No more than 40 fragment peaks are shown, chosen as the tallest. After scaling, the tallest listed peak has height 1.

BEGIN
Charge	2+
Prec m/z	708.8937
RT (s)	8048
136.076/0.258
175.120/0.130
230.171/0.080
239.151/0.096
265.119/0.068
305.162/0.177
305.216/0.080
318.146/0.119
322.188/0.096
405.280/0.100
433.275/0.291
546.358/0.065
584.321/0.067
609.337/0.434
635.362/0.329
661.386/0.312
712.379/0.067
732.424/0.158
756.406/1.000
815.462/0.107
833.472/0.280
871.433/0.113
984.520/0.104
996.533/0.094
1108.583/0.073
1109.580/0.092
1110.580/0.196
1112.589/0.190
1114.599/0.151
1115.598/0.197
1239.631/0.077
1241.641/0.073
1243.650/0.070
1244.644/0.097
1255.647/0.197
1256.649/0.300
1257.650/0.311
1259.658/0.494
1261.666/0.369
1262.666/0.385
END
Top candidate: (tmtpro)-QIDATYVRF (almost certain)
Mods: a TMTpro tag on the N-terminus
Chemical formula: C59[13C]7H102N14[15N]2O18
Calculated mass: 1415.7734 Da
Matched intensity: 43%
Bonds covered: 7 of 8
Stretches of unproven order: R8-F9
Peak assignments:
136.076	Y immonium
265.119	int(TY)
305.162	y2-NH3
305.216	cleaved tag
322.188	y2
405.280	a1
433.275	b1
546.358	b2
584.321	y4
661.386	b3
732.424	b4
756.406	y6
815.462	b5-H2O
833.472	b5
871.433	y7
984.520	y8
996.533	b6

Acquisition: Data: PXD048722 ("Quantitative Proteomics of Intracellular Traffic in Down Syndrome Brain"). Species sampled: Mus musculus. The study asks whether chronic fluoxetine treatment in young adulthood changes the synaptic proteome of the cerebral cortex in the Ts65Dn Down syndrome mouse model compared with euploid littermates. Male trisomic and euploid mice received fluoxetine or water from 28 to 88 days of age (4 per group), and synaptic fractions were compared by multiplexed quantitative proteomics. Experimental condition: strain: Ts65Dn x B6C3F1 offspring; material: cerebral cortex synaptic fraction; extract: Triton-insoluble synaptic fraction. The enzyme used for digestion was trypsin. Data acquired on Orbitrap Fusion.